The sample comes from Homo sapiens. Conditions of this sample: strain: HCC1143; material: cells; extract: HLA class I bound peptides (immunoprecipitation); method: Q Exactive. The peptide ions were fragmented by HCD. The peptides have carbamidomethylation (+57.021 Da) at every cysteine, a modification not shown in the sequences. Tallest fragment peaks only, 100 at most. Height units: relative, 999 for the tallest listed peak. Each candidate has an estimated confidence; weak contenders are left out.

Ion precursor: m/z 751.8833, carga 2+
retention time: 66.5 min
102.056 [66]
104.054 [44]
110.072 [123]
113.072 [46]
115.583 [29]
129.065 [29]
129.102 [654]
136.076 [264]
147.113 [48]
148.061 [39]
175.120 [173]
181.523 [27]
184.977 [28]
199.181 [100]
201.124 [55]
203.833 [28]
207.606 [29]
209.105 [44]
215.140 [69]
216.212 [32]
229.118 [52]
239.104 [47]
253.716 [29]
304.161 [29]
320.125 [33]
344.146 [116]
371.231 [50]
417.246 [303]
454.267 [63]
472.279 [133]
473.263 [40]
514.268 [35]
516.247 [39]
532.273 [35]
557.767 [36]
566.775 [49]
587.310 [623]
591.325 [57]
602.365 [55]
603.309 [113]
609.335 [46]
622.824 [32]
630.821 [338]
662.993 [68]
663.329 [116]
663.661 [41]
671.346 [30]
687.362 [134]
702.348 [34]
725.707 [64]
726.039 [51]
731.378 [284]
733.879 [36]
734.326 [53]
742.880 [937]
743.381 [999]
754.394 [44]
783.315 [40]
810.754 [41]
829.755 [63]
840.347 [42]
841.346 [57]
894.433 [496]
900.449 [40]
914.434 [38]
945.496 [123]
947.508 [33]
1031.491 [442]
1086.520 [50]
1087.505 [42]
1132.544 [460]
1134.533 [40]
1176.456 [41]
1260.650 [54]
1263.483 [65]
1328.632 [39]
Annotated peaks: y1 (175.120), y2 (304.161), y3 (417.246), y4 (532.273), y5 (603.309), y6 (731.378), y7 (894.433), y8 (1031.491), y8^2 (516.247), y9 (1132.544), y9^2 (566.775), y10 (1260.650), y10^2 (630.821), y11^2 (687.362), b3 (371.231), b4 (472.279), b5 (609.335), b7 (900.449), b9 (1086.520), b11 (1328.632), y4-H2O (514.268), y9-H2O^2 (557.767), b4-H2O (454.267), b5-H2O (591.325), b6-H2O (754.394), a1 (102.056), a2 (215.140), precursor-H2O^2 (742.880), precursor-NH3^2 (743.381), int. DI-CO (201.124), int. DI (229.118), imm(H) (110.072), imm(Y) (136.076)
Candidate: ELKTHYQADIER, 99%
Modified residues: none
Elemental formula: C65H103N19O22
Theoretical neutral mass: 1501.7525 Da
Bonds covered: 11 of 11
Protein: Fatty acid CoA ligase Acsl3 (ACSL3, O95573)
Taxon: Homo sapiens
Neutral mass: 1501.752 Da